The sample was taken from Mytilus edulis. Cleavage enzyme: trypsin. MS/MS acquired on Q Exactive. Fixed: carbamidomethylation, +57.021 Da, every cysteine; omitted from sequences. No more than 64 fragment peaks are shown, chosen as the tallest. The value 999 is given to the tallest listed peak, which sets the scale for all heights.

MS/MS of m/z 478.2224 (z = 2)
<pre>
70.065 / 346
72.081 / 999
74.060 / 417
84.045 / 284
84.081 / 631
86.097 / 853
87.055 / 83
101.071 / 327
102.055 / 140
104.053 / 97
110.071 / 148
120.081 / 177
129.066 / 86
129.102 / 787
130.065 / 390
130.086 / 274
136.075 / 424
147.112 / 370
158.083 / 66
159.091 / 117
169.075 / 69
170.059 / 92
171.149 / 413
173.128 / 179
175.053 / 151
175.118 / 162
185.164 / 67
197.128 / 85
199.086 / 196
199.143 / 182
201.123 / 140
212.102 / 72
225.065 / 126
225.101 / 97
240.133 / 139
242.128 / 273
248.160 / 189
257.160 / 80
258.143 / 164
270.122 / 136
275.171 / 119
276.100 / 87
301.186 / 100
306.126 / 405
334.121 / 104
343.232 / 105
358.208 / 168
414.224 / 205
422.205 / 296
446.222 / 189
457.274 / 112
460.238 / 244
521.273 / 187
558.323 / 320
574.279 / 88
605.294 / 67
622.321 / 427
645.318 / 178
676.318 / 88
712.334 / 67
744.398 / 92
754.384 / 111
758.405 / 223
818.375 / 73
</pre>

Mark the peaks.
72.081 = imm(V), 74.060 = imm(T), 84.045 = imm(Q-NH3), 84.081 = imm(K-NH3), 101.071 = imm(Q), 104.053 = imm(M), 129.102 = y1-H2O, 130.086 = y1-NH3, 147.112 = y1, 159.091 = imm(W), 257.160 = y2-H2O, 258.143 = y2-NH3, 270.122 = b2-CH4SO, 275.171 = y2, 306.126 = a2, 334.121 = b2, 358.208 = y3-CH4SO, 422.205 = y3, 446.222 = precursor-CH4SO²⁺, 457.274 = y4-CH4SO, 521.273 = y4, 558.323 = y5-CH4SO, 605.294 = y5-NH3, 622.321 = y5, 744.398 = y6-CH4SO

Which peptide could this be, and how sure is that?
M(+15.99)WTVM(+15.99)QK
Reliability: 0.99

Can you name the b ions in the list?
b2.

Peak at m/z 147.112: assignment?
The annotation at m/z 147.112 is y1, which stands for the last residue (K), charge 1+.

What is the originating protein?
ATPeF0F (MEDL_62104, A0A8S3V6D8), residues 154 to 160.